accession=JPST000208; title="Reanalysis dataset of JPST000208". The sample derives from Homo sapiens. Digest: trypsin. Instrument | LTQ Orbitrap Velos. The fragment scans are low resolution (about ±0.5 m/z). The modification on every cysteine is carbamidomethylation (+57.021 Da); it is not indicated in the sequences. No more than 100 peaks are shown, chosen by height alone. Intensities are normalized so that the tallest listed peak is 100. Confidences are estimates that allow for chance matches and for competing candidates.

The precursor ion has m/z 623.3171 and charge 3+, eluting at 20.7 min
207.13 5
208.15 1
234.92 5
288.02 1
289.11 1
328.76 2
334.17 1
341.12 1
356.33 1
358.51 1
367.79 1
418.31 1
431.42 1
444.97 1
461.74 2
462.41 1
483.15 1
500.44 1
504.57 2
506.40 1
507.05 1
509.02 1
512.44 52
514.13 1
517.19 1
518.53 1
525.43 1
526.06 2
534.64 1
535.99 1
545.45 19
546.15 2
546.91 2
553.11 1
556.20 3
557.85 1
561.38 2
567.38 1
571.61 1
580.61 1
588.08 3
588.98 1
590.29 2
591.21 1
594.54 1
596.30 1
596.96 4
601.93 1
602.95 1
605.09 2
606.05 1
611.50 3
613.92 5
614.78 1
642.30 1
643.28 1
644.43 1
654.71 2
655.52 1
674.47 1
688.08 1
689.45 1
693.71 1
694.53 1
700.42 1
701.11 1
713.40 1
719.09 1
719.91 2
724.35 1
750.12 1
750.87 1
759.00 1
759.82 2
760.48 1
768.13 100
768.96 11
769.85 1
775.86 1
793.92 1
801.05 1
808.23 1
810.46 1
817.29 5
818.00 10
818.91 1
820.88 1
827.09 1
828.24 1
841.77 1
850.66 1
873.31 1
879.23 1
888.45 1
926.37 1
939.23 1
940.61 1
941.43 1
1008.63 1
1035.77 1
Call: SFVPEEEKHEERVPR
Assignment confidence: very high, 99%
Modified residues: none | Molecular formula: C81H126N24O27 | Calculated monoisotopic mass: 1866.9224 Da | Mass error: +3.8 ppm | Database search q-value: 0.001 | Protein match: PHD finger protein 14 (PHF14, O94880) | Species: Homo sapiens | Measured neutral mass: 1866.929 Da | Order taken from the database: S1-F2, P4-R15
Annotation: a2 = 207.13, b2 = 234.92, y12+++ = 512.44, y13+++ = 545.45, y12++ = 768.13, y13++ = 817.29